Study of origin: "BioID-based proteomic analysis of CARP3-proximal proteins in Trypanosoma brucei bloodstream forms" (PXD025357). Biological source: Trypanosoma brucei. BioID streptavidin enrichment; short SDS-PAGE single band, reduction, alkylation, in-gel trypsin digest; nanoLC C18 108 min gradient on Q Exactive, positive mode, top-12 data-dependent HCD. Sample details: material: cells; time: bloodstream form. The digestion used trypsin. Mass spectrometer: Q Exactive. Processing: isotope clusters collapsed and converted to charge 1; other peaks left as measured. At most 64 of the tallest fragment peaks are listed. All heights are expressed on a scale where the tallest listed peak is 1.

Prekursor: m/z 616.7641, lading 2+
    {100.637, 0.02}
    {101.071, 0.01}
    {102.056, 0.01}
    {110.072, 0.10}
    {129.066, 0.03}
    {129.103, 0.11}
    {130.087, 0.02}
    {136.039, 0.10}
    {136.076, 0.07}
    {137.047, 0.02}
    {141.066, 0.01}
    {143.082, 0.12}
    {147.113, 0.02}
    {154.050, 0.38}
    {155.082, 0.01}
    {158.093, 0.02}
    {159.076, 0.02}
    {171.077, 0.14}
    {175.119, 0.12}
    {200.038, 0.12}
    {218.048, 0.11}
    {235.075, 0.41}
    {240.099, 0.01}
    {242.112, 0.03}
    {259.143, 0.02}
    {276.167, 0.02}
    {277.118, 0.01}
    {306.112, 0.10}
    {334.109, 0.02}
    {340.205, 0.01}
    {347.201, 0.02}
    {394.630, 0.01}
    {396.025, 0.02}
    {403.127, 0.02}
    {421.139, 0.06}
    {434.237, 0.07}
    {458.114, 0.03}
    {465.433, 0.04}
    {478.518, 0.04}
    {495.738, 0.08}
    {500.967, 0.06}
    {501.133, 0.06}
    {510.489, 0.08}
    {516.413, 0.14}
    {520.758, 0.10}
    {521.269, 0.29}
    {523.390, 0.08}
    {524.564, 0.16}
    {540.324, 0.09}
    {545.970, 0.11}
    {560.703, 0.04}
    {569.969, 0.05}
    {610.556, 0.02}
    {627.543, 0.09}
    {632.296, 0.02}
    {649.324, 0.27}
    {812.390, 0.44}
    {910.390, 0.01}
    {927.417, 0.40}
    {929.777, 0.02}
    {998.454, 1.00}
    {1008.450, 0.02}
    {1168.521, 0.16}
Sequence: SM(ox)ADYQSSATR
Confidence: 99%
Elemental formula: C48H77N15O21S
Calculated monoisotopic mass: 1231.5139 Da
Precursor error: -0.2 ppm
Matched intensity: 57%
Cleavages seen: 9 of 10
Protein: Protein FAM184A/B N-terminal domain-containing protein (Tb09.211.1230, Q38E32)
Residues: 389-399
Observed mass: 1231.514 Da
Order not shown by the fragments: S1-M2
Peak identities:
998.454  y9
812.390  y7
235.075  b2
927.417  y8
521.269  y5
649.324  y6
171.077  b2-CH4SO
175.119  y1
306.112  b3
434.237  y4
136.076  imm Y
421.139  b4
242.112  b3-CH4SO
334.109  M(ox)AD internal
632.296  y6-NH3
347.201  y3
276.167  y2
158.093  y1-NH3
259.143  y2-NH3
159.076  SA internal
403.127  b4-H2O
910.390  y8-NH3
141.066  SA-H2O internal
101.071  imm Q